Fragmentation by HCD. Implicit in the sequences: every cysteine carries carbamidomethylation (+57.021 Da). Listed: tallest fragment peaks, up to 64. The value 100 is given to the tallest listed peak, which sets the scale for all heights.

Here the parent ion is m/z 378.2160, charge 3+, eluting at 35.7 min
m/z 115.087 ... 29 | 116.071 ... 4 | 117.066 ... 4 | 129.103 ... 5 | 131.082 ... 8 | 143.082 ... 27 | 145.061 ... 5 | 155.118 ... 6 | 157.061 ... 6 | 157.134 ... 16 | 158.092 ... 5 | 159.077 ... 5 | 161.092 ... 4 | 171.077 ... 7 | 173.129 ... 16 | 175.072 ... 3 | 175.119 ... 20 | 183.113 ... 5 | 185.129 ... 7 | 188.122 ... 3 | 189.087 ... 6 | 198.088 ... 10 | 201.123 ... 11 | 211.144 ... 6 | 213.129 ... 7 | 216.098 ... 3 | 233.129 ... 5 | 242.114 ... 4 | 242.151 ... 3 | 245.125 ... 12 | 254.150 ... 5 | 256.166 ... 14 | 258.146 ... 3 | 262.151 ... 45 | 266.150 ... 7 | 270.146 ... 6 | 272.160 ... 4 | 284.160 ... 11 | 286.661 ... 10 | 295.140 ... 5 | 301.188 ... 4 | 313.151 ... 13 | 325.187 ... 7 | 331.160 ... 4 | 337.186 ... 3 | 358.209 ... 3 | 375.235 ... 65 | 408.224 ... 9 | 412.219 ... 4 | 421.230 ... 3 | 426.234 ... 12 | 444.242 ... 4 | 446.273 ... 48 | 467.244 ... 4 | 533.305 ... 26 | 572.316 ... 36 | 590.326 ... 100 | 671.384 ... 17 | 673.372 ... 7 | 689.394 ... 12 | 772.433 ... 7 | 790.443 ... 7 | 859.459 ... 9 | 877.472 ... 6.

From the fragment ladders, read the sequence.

Taking the precursor at m/z 378.2160 with its charge of 3+, we get a neutral mass of 1131.626 Da.

y series, C-terminal residue first, counted from water plus a proton (19.018):
y1 175.119: +156.101 = R
y2 262.151: +87.032 = S
y3 375.235: +113.084 = L/I
y4 446.273: +71.038 = A
y5 533.305: +87.032 = S
y6 590.326: +57.021 = G
y7 689.394: +99.068 = V
y8 790.443: +101.049 = T
y9 877.472: +87.029 = S
What is left from the last y ion to MH+: 255.16 = a mass that would fit R + V

b ladder (N-terminus first), start = proton (1.007):
b2 143.082: +142.075 = possibly A + A
b3 256.166: +113.084 = L/I
b5 444.242: +188.076 = a mass that would fit G + M, or S + T

These steps get as far as [142.075 Da]LSTVGSALSR, leaving the gaps open. L stands for leucine or isoleucine, which have the same mass.

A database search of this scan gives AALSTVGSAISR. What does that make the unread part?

Gap 142.075 -> AA (142.074)
The peptide's calculated mass is 1131.625 Da.

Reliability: near certain
Assignments: 590.326 -> y_6, 375.235 -> y_3, 446.273 -> y_4, 262.151 -> y_2, 572.316 -> y_6-H2O, 115.087 -> a_2, 143.082 -> b_2, 533.305 -> y_5, 175.119 -> y_1, 671.384 -> y_7-H2O, 173.129 -> int(LS-CO), 157.134 -> int(AL-CO), 256.166 -> b_3, 245.125 -> y_2-NH3, 426.234 -> b_5-H2O, 689.394 -> y_7, 201.123 -> int(LS), 286.661 -> y_6-H2O^2+, 198.088 -> int(GSA-H2O), 859.459 -> y_9-H2O, 131.082 -> int(SA-CO), 325.187 -> b_4-H2O, 772.433 -> y_8-H2O, 171.077 -> int(ST-H2O), 185.129 -> int(AL), 790.443 -> y_8, 877.472 -> y_9, 189.087 -> int(ST), 158.092 -> y_1-NH3, 159.077 -> int(SA), 183.113 -> int(LS-H2O), 145.061 -> int(GS), 254.150 -> int(ALS-H2O), 161.092 -> int(ST-CO), 272.160 -> int(ALS), 444.242 -> b_5, 117.066 -> int(GS-CO), 258.146 -> int(TVG), 188.122 -> y_3^2+, 216.098 -> int(GSA), 358.209 -> y_3-NH3